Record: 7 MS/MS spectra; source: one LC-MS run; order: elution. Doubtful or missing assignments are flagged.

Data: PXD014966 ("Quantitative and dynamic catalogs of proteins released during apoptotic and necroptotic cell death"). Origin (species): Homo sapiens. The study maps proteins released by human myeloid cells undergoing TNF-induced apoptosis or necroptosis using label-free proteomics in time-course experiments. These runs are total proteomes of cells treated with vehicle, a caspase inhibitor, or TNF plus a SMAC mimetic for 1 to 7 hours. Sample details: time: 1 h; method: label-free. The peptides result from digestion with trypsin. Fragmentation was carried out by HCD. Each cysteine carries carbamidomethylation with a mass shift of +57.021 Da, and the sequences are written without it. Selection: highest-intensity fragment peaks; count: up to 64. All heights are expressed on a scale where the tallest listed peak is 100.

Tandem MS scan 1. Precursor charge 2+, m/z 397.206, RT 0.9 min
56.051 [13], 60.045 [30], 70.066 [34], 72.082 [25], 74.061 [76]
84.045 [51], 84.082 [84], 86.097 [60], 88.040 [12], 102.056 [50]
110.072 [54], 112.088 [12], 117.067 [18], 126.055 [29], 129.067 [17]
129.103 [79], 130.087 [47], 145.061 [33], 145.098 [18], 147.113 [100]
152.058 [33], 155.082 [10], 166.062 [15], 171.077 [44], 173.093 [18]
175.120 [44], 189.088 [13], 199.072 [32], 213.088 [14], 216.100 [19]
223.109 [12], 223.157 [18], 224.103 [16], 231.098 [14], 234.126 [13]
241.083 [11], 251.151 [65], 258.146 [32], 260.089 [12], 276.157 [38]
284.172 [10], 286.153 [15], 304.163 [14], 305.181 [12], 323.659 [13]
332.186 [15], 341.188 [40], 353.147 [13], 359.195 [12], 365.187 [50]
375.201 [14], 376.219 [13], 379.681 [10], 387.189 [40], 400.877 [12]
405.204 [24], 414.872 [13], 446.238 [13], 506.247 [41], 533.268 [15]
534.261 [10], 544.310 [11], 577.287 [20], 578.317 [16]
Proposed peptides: {"TNTTASAK": "95%"}
Mods: none | Bond coverage: 4 of 7 | Protein: Treacle protein (TCOF1, Q13428)
What each peak is:
56.051 [13] <n/a>, 60.045 [30] <imm. S>, 70.066 [34] <n/a>, 72.082 [25] <n/a>, 74.061 [76] <a1>
84.045 [51] <n/a>, 84.082 [84] <imm. K-NH3>, 86.097 [60] <n/a>, 88.040 [12] <n/a>, 102.056 [50] <n/a>
110.072 [54] <n/a>, 112.088 [12] <n/a>, 117.067 [18] <n/a>, 126.055 [29] <n/a>, 129.067 [17] <n/a>
129.103 [79] <y1-H2O>, 130.087 [47] <y1-NH3>, 145.061 [33] <n/a>, 145.098 [18] <n/a>, 147.113 [100] <y1>
152.058 [33] <n/a>, 155.082 [10] <n/a>, 166.062 [15] <n/a>, 171.077 [44] <n/a>, 173.093 [18] <n/a>
175.120 [44] <n/a>, 189.088 [13] <n/a>, 199.072 [32] <b2-NH3>, 213.088 [14] <n/a>, 216.100 [19] <b2>
223.109 [12] <n/a>, 223.157 [18] <n/a>, 224.103 [16] <n/a>, 231.098 [14] <n/a>, 234.126 [13] <n/a>
241.083 [11] <n/a>, 251.151 [65] <n/a>, 258.146 [32] <n/a>, 260.089 [12] <n/a>, 276.157 [38] <n/a>
284.172 [10] <n/a>, 286.153 [15] <n/a>, 304.163 [14] <n/a>, 305.181 [12] <y3>, 323.659 [13] <n/a>
332.186 [15] <n/a>, 341.188 [40] <n/a>, 353.147 [13] <n/a>, 359.195 [12] <y4-NH3>, 365.187 [50] <n/a>
375.201 [14] <n/a>, 376.219 [13] <y4>, 379.681 [10] <n/a>, 387.189 [40] <n/a>, 400.877 [12] <n/a>
405.204 [24] <n/a>, 414.872 [13] <n/a>, 446.238 [13] <n/a>, 506.247 [41] <n/a>, 533.268 [15] <n/a>
534.261 [10] <n/a>, 544.310 [11] <n/a>, 577.287 [20] <n/a>, 578.317 [16] <y6>

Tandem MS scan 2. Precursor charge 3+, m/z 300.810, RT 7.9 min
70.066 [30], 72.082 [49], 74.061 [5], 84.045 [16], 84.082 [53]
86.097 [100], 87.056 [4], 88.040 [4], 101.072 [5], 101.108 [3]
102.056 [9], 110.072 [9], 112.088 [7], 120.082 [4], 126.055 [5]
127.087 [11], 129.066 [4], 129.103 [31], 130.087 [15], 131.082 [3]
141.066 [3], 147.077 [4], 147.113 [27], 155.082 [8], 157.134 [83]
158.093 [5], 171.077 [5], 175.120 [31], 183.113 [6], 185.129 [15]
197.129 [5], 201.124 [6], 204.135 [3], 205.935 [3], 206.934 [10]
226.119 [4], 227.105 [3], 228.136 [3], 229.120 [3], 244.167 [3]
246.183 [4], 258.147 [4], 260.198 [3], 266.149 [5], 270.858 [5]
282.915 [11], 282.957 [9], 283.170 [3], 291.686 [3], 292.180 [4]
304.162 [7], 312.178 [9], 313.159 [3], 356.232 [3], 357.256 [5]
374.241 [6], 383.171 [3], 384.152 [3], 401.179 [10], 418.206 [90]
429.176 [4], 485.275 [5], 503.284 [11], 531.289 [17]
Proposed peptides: {"LSSADDHR": "40%", "SPGPGSGGER": "10%"}
What each peak is (best match):
70.066 [30] <n/a>, 72.082 [49] <n/a>, 74.061 [5] <n/a>, 84.045 [16] <n/a>, 84.082 [53] <n/a>
86.097 [100] <imm. L/I>, 87.056 [4] <n/a>, 88.040 [4] <imm. D>, 101.072 [5] <n/a>, 101.108 [3] <n/a>
102.056 [9] <n/a>, 110.072 [9] <imm. H>, 112.088 [7] <imm. R-NH3>, 120.082 [4] <n/a>, 126.055 [5] <n/a>
127.087 [11] <n/a>, 129.066 [4] <n/a>, 129.103 [31] <n/a>, 130.087 [15] <n/a>, 131.082 [3] <n/a>
141.066 [3] <n/a>, 147.077 [4] <n/a>, 147.113 [27] <n/a>, 155.082 [8] <n/a>, 157.134 [83] <n/a>
158.093 [5] <y1-NH3>, 171.077 [5] <n/a>, 175.120 [31] <y1>, 183.113 [6] <b2-H2O>, 185.129 [15] <n/a>
197.129 [5] <n/a>, 201.124 [6] <b2>, 204.135 [3] <n/a>, 205.935 [3] <n/a>, 206.934 [10] <n/a>
226.119 [4] <n/a>, 227.105 [3] <n/a>, 228.136 [3] <n/a>, 229.120 [3] <n/a>, 244.167 [3] <n/a>
246.183 [4] <n/a>, 258.147 [4] <n/a>, 260.198 [3] <n/a>, 266.149 [5] <n/a>, 270.858 [5] <n/a>
282.915 [11] <n/a>, 282.957 [9] <n/a>, 283.170 [3] <n/a>, 291.686 [3] <n/a>, 292.180 [4] <n/a>
304.162 [7] <n/a>, 312.178 [9] <y2>, 313.159 [3] <n/a>, 356.232 [3] <n/a>, 357.256 [5] <n/a>
374.241 [6] <n/a>, 383.171 [3] <n/a>, 384.152 [3] <n/a>, 401.179 [10] <n/a>, 418.206 [90] <n/a>
429.176 [4] <n/a>, 485.275 [5] <n/a>, 503.284 [11] <n/a>, 531.289 [17] <n/a>

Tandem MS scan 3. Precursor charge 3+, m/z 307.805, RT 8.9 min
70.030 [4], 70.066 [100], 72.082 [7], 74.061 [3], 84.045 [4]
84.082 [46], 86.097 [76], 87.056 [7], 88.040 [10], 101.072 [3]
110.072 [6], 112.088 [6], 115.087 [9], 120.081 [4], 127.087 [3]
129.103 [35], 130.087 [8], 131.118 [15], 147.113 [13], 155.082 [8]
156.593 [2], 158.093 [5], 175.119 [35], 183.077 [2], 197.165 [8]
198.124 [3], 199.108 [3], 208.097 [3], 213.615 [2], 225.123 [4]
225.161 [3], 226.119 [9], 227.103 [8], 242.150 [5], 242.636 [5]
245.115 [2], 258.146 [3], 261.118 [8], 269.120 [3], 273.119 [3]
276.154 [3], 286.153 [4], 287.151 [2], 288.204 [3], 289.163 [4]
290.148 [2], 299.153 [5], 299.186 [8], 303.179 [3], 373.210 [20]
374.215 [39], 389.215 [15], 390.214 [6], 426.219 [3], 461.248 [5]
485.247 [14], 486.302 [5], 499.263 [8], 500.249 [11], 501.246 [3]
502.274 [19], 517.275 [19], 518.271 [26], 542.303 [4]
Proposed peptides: {"NSM(ox)FHNR": "90%"}
Mods: oxidation on M3 | Bond coverage: 4 of 6 | Protein: Protein arginine N-methyltransferase 1 (PRMT1, Q99873)
What each peak is:
70.030 [4] <n/a>, 70.066 [100] <n/a>, 72.082 [7] <n/a>, 74.061 [3] <n/a>, 84.045 [4] <n/a>
84.082 [46] <n/a>, 86.097 [76] <n/a>, 87.056 [7] <a1>, 88.040 [10] <n/a>, 101.072 [3] <n/a>
110.072 [6] <imm. H>, 112.088 [6] <imm. R-NH3>, 115.087 [9] <n/a>, 120.081 [4] <imm. F>, 127.087 [3] <n/a>
129.103 [35] <n/a>, 130.087 [8] <n/a>, 131.118 [15] <n/a>, 147.113 [13] <n/a>, 155.082 [8] <n/a>
156.593 [2] <n/a>, 158.093 [5] <y1-NH3>, 175.119 [35] <y1>, 183.077 [2] <n/a>, 197.165 [8] <n/a>
198.124 [3] <n/a>, 199.108 [3] <n/a>, 208.097 [3] <n/a>, 213.615 [2] <y3++>, 225.123 [4] <n/a>
225.161 [3] <n/a>, 226.119 [9] <n/a>, 227.103 [8] <n/a>, 242.150 [5] <n/a>, 242.636 [5] <n/a>
245.115 [2] <n/a>, 258.146 [3] <n/a>, 261.118 [8] <n/a>, 269.120 [3] <n/a>, 273.119 [3] <n/a>
276.154 [3] <n/a>, 286.153 [4] <n/a>, 287.151 [2] <y4++>, 288.204 [3] <n/a>, 289.163 [4] <y2>
290.148 [2] <n/a>, 299.153 [5] <n/a>, 299.186 [8] <n/a>, 303.179 [3] <n/a>, 373.210 [20] <n/a>
374.215 [39] <n/a>, 389.215 [15] <n/a>, 390.214 [6] <n/a>, 426.219 [3] <y3>, 461.248 [5] <n/a>
485.247 [14] <n/a>, 486.302 [5] <n/a>, 499.263 [8] <n/a>, 500.249 [11] <n/a>, 501.246 [3] <n/a>
502.274 [19] <n/a>, 517.275 [19] <n/a>, 518.271 [26] <n/a>, 542.303 [4] <n/a>

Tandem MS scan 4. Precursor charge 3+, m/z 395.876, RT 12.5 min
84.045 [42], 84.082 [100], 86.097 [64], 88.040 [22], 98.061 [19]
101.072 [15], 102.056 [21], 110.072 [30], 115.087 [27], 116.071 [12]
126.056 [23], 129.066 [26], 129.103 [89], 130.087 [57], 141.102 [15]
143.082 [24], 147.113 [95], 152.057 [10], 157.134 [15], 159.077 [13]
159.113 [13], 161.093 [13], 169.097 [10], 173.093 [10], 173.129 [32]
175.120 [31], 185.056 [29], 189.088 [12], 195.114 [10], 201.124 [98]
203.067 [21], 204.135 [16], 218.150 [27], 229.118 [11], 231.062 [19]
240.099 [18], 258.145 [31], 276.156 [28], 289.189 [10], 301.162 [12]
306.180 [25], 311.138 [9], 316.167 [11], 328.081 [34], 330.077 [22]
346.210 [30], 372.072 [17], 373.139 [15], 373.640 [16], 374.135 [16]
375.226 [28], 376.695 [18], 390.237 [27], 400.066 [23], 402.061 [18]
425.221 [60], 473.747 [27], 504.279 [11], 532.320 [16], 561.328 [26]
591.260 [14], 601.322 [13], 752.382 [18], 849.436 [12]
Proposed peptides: {"AAPPPPTQNHR": "90%"}
Mods: none | Bond coverage: 5 of 10 | Protein: F-BAR and double SH3 domains protein 2 (FCHSD2, O94868)
What each peak is:
84.045 [42] <imm. Q-NH3>, 84.082 [100] <n/a>, 86.097 [64] <n/a>, 88.040 [22] <n/a>, 98.061 [19] <n/a>
101.072 [15] <imm. Q>, 102.056 [21] <n/a>, 110.072 [30] <imm. H>, 115.087 [27] <a2>, 116.071 [12] <n/a>
126.056 [23] <n/a>, 129.066 [26] <n/a>, 129.103 [89] <n/a>, 130.087 [57] <n/a>, 141.102 [15] <n/a>
143.082 [24] <b2>, 147.113 [95] <n/a>, 152.057 [10] <n/a>, 157.134 [15] <n/a>, 159.077 [13] <n/a>
159.113 [13] <n/a>, 161.093 [13] <n/a>, 169.097 [10] <n/a>, 173.093 [10] <n/a>, 173.129 [32] <n/a>
175.120 [31] <y1>, 185.056 [29] <n/a>, 189.088 [12] <n/a>, 195.114 [10] <n/a>, 201.124 [98] <n/a>
203.067 [21] <n/a>, 204.135 [16] <n/a>, 218.150 [27] <n/a>, 229.118 [11] <n/a>, 231.062 [19] <n/a>
240.099 [18] <n/a>, 258.145 [31] <n/a>, 276.156 [28] <n/a>, 289.189 [10] <n/a>, 301.162 [12] <n/a>
306.180 [25] <n/a>, 311.138 [9] <n/a>, 316.167 [11] <y8+++>, 328.081 [34] <n/a>, 330.077 [22] <n/a>
346.210 [30] <n/a>, 372.072 [17] <n/a>, 373.139 [15] <n/a>, 373.640 [16] <n/a>, 374.135 [16] <n/a>
375.226 [28] <n/a>, 376.695 [18] <y6++>, 390.237 [27] <n/a>, 400.066 [23] <n/a>, 402.061 [18] <n/a>
425.221 [60] <y7++>, 473.747 [27] <y8++>, 504.279 [11] <n/a>, 532.320 [16] <n/a>, 561.328 [26] <n/a>
591.260 [14] <n/a>, 601.322 [13] <n/a>, 752.382 [18] <y6>, 849.436 [12] <y7>

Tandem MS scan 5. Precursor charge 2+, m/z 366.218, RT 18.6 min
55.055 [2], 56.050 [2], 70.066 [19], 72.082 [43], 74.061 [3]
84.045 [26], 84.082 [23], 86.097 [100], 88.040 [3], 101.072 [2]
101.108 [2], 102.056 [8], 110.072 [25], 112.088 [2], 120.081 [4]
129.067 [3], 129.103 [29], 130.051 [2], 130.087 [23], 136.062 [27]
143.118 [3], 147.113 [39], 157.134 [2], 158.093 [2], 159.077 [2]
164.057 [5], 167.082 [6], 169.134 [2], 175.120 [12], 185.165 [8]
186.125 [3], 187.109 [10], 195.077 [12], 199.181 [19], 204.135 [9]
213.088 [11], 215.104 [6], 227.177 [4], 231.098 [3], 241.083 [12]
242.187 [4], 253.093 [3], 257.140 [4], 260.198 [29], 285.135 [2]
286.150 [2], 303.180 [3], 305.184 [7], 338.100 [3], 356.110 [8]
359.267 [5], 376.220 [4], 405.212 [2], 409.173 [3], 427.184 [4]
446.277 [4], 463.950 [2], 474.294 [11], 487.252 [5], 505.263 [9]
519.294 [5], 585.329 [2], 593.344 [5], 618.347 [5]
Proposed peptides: {"LLEATGK": "99%"}
Mods: none | Bond coverage: 6 of 6
What each peak is:
55.055 [2] <n/a>, 56.050 [2] <n/a>, 70.066 [19] <n/a>, 72.082 [43] <n/a>, 74.061 [3] <imm. T>
84.045 [26] <imm. E-H2O>, 84.082 [23] <imm. K-NH3>, 86.097 [100] <imm. L/I>, 88.040 [3] <n/a>, 101.072 [2] <n/a>
101.108 [2] <imm. K>, 102.056 [8] <imm. E>, 110.072 [25] <n/a>, 112.088 [2] <n/a>, 120.081 [4] <n/a>
129.067 [3] <n/a>, 129.103 [29] <y1-H2O>, 130.051 [2] <n/a>, 130.087 [23] <y1-NH3>, 136.062 [27] <n/a>
143.118 [3] <n/a>, 147.113 [39] <y1>, 157.134 [2] <n/a>, 158.093 [2] <n/a>, 159.077 [2] <n/a>
164.057 [5] <n/a>, 167.082 [6] <n/a>, 169.134 [2] <n/a>, 175.120 [12] <n/a>, 185.165 [8] <n/a>
186.125 [3] <y2-H2O>, 187.109 [10] <y2-NH3>, 195.077 [12] <n/a>, 199.181 [19] <a2>, 204.135 [9] <y2>
213.088 [11] <n/a>, 215.104 [6] <n/a>, 227.177 [4] <b2>, 231.098 [3] <n/a>, 241.083 [12] <n/a>
242.187 [4] <n/a>, 253.093 [3] <n/a>, 257.140 [4] <n/a>, 260.198 [29] <n/a>, 285.135 [2] <n/a>
286.150 [2] <n/a>, 303.180 [3] <n/a>, 305.184 [7] <y3>, 338.100 [3] <n/a>, 356.110 [8] <n/a>
359.267 [5] <n/a>, 376.220 [4] <y4>, 405.212 [2] <n/a>, 409.173 [3] <n/a>, 427.184 [4] <n/a>
446.277 [4] <n/a>, 463.950 [2] <n/a>, 474.294 [11] <n/a>, 487.252 [5] <y5-H2O>, 505.263 [9] <y5>
519.294 [5] <n/a>, 585.329 [2] <b6>, 593.344 [5] <n/a>, 618.347 [5] <y6>

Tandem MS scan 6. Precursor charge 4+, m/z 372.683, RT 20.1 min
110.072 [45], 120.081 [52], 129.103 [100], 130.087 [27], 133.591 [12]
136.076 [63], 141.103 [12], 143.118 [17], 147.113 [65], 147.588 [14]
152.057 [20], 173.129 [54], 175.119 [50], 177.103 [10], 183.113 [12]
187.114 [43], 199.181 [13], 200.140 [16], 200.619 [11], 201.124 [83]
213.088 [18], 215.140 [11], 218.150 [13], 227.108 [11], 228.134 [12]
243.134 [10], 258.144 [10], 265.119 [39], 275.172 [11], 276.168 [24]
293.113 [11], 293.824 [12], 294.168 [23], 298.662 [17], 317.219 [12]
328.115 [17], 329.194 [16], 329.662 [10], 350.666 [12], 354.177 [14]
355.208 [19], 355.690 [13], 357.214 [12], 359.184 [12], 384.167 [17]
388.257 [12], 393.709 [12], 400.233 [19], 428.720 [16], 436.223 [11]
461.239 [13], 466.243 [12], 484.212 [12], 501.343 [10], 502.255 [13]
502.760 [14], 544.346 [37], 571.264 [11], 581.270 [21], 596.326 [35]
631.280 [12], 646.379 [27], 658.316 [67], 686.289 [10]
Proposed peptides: {"RHLEFSHDQYR": "45%", "EYIYMHFGEVAK at M+1": "15%"}
What each peak is (best match):
110.072 [45] <imm. H>, 120.081 [52] <imm. F>, 129.103 [100] <n/a>, 130.087 [27] <n/a>, 133.591 [12] <n/a>
136.076 [63] <imm. Y>, 141.103 [12] <n/a>, 143.118 [17] <n/a>, 147.113 [65] <n/a>, 147.588 [14] <b2++>
152.057 [20] <n/a>, 173.129 [54] <n/a>, 175.119 [50] <y1>, 177.103 [10] <n/a>, 183.113 [12] <n/a>
187.114 [43] <n/a>, 199.181 [13] <n/a>, 200.140 [16] <n/a>, 200.619 [11] <n/a>, 201.124 [83] <n/a>
213.088 [18] <n/a>, 215.140 [11] <n/a>, 218.150 [13] <n/a>, 227.108 [11] <n/a>, 228.134 [12] <n/a>
243.134 [10] <n/a>, 258.144 [10] <n/a>, 265.119 [39] <n/a>, 275.172 [11] <n/a>, 276.168 [24] <n/a>
293.113 [11] <n/a>, 293.824 [12] <n/a>, 294.168 [23] <b2>, 298.662 [17] <n/a>, 317.219 [12] <n/a>
328.115 [17] <n/a>, 329.194 [16] <n/a>, 329.662 [10] <n/a>, 350.666 [12] <y5-H2O++>, 354.177 [14] <n/a>
355.208 [19] <n/a>, 355.690 [13] <n/a>, 357.214 [12] <n/a>, 359.184 [12] <n/a>, 384.167 [17] <n/a>
388.257 [12] <n/a>, 393.709 [12] <n/a>, 400.233 [19] <n/a>, 428.720 [16] <n/a>, 436.223 [11] <n/a>
461.239 [13] <n/a>, 466.243 [12] <y3>, 484.212 [12] <n/a>, 501.343 [10] <n/a>, 502.255 [13] <n/a>
502.760 [14] <n/a>, 544.346 [37] <n/a>, 571.264 [11] <n/a>, 581.270 [21] <y4>, 596.326 [35] <n/a>
631.280 [12] <n/a>, 646.379 [27] <n/a>, 658.316 [67] <n/a>, 686.289 [10] <n/a>

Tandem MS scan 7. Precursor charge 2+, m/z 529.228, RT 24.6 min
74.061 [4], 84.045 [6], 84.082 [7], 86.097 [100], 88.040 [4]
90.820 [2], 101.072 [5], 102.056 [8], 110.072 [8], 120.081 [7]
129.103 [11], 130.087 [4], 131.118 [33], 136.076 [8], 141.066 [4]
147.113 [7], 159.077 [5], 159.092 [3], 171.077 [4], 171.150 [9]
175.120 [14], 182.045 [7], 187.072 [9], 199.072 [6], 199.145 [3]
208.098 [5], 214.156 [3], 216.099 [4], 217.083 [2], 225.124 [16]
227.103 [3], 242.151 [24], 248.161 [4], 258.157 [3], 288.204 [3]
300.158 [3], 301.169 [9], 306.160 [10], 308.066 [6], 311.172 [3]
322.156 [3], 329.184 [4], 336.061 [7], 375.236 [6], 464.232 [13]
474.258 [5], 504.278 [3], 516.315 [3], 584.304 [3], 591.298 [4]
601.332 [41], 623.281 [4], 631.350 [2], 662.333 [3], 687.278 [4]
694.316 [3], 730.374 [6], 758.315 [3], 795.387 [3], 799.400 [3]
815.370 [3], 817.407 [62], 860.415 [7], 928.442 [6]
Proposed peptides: {"DM(ox)SSFPETK": "90%"}
Mods: oxidation on M2 | Bond coverage: 4 of 8 | Protein: 1-phosphatidylinositol 4,5-bisphosphate phosphodiesterase gamma-1 (PLCG1, P19174)
What each peak is:
74.061 [4] <imm. T>, 84.045 [6] <imm. E-H2O>, 84.082 [7] <imm. K-NH3>, 86.097 [100] <n/a>, 88.040 [4] <a1>
90.820 [2] <n/a>, 101.072 [5] <n/a>, 102.056 [8] <imm. E>, 110.072 [8] <n/a>, 120.081 [7] <imm. F>
129.103 [11] <y1-H2O>, 130.087 [4] <y1-NH3>, 131.118 [33] <n/a>, 136.076 [8] <n/a>, 141.066 [4] <n/a>
147.113 [7] <y1>, 159.077 [5] <n/a>, 159.092 [3] <n/a>, 171.077 [4] <n/a>, 171.150 [9] <n/a>
175.120 [14] <n/a>, 182.045 [7] <n/a>, 187.072 [9] <n/a>, 199.072 [6] <b2-CH4SO>, 199.145 [3] <n/a>
208.098 [5] <n/a>, 214.156 [3] <n/a>, 216.099 [4] <n/a>, 217.083 [2] <n/a>, 225.124 [16] <n/a>
227.103 [3] <n/a>, 242.151 [24] <n/a>, 248.161 [4] <y2>, 258.157 [3] <n/a>, 288.204 [3] <n/a>
300.158 [3] <n/a>, 301.169 [9] <n/a>, 306.160 [10] <n/a>, 308.066 [6] <n/a>, 311.172 [3] <n/a>
322.156 [3] <n/a>, 329.184 [4] <n/a>, 336.061 [7] <n/a>, 375.236 [6] <n/a>, 464.232 [13] <n/a>
474.258 [5] <y4>, 504.278 [3] <n/a>, 516.315 [3] <n/a>, 584.304 [3] <n/a>, 591.298 [4] <n/a>
601.332 [41] <n/a>, 623.281 [4] <n/a>, 631.350 [2] <n/a>, 662.333 [3] <n/a>, 687.278 [4] <n/a>
694.316 [3] <n/a>, 730.374 [6] <n/a>, 758.315 [3] <n/a>, 795.387 [3] <y7>, 799.400 [3] <n/a>
815.370 [3] <n/a>, 817.407 [62] <n/a>, 860.415 [7] <n/a>, 928.442 [6] <n/a>